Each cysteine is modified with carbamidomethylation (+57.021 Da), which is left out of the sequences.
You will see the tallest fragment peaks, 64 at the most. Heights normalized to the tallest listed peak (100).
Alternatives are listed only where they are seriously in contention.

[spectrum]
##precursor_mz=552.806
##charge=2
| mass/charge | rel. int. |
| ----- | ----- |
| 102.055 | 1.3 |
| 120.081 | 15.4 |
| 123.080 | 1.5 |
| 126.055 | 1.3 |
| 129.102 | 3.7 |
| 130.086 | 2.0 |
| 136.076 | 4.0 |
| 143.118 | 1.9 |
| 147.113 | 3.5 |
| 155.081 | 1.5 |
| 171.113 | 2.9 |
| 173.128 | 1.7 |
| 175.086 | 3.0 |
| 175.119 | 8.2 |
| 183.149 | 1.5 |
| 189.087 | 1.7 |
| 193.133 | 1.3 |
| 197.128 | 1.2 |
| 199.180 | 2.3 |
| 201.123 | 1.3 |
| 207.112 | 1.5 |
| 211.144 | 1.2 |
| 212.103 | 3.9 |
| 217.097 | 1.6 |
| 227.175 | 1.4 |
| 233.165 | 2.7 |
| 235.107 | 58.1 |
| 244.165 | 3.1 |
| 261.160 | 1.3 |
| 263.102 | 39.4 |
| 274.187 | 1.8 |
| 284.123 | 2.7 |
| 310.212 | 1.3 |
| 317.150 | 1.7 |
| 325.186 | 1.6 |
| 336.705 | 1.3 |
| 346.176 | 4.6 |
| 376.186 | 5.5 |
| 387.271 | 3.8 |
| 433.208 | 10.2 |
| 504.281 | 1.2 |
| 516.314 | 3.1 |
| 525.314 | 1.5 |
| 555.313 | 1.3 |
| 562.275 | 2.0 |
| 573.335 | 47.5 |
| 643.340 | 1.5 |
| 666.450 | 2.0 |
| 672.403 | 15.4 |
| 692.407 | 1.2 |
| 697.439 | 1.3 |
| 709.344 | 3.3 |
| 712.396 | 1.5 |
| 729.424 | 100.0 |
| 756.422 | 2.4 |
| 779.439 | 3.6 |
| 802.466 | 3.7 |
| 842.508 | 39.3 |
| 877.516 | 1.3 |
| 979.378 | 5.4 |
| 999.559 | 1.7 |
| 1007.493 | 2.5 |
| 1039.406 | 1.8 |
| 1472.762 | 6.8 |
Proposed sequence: DFLGVGEIVR, 0.99
Mods: none; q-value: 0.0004
Labelled peaks: 175.12 [y1]; 274.19 [y2]; 387.27 [y3]; 516.31 [y4]; 573.34 [y5]; 672.40 [y6]; 336.71 [y6²⁺]; 729.42 [y7]; 842.51 [y8]; 263.10 [b2]; 376.19 [b3]; 433.21 [b4]; 712.40 [y7-NH3]; 235.11 [a2]; 143.12 [internal LG-CO]; 171.11 [internal LG]; 233.17 [internal FL-CO]; 261.16 [internal FL]; 102.06 [immonium E]; 120.08 [immonium F]

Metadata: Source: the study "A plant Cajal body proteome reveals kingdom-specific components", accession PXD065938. Origin (species): Nicotiana benthamiana. The sample: material: leaf nuclear fractions and isolated Cajal bodies; extract: fluorescence-activated sorted nuclei and particles, crosslink reversed; method: label-free, Orbitrap Exploris 480, top20 HCD; pooled peak list. The peptides come from proteins digested with trypsin. Where isotope peaks gave a fragment's charge, it was converted to its singly charged m/z.